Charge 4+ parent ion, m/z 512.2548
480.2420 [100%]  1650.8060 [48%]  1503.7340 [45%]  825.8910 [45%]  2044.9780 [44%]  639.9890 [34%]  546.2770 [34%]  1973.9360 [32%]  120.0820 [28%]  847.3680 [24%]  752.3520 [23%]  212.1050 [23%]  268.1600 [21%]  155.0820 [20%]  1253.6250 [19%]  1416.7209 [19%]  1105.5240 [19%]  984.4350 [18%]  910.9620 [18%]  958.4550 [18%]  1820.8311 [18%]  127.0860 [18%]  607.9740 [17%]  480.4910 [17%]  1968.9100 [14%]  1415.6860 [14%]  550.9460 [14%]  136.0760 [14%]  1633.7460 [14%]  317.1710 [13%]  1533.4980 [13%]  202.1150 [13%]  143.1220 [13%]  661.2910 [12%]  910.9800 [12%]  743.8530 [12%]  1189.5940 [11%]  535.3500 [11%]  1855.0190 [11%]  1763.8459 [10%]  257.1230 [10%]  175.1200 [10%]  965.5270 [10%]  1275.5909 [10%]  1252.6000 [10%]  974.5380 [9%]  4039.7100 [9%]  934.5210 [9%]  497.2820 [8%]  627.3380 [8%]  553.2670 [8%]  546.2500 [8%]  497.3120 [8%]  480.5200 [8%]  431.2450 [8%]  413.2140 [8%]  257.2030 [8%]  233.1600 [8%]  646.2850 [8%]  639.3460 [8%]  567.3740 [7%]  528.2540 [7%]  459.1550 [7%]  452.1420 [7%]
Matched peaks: 120.0820 (F immonium), 136.0760 (Y immonium), 175.1200 (y1), 212.1050 (int GPG), 480.2420 (y15⁴⁺), 480.4910 (y15⁴⁺ iso1), 528.2540 (y4-H2O), 546.2500 (y4), 550.9460 (y12³⁺), 627.3380 (y9²⁺), 639.9890 (y15³⁺), 661.2910 (y5), 743.8530 (y11-NH3²⁺), 752.3520 (y11²⁺), 825.8910 (y12²⁺), 847.3680 (y6), 910.9620 (y14²⁺), 984.4350 (y7), 1253.6250 (y9), 1416.7209 (y10), 1503.7340 (y11), 1633.7460 (y12-NH3), 1650.8060 (y12), 1763.8459 (y13), 1820.8311 (y14)
Candidate: AGPGLFSYIRHWDQNER
Estimated probability: 99%
Other possibilities: none found
PTMs: none
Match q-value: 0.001
Protein: Amino acid transporter heavy chain SLC3A2 (SLC3A2, P08195)
Taxon: Homo sapiens
Residues whose order the peaks leave open: A1-G2, I9-R10, Q14-E16

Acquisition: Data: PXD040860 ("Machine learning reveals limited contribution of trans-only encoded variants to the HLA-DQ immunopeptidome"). Source species: Homo sapiens. Sample conditions: run type: fraction series; strain: IHW09043; material: HLA-homozygous B lymphoblastoid cells; medium: RPMI with 15% fetal bovine serum and sodium pyruvate; extract: HLA-DQ-bound peptides (SPVL3 antibody affinity eluate); fraction: RP-HPLC fraction 24. No protease digestion was performed before the peptides were measured. Acquired on TripleTOF 5600.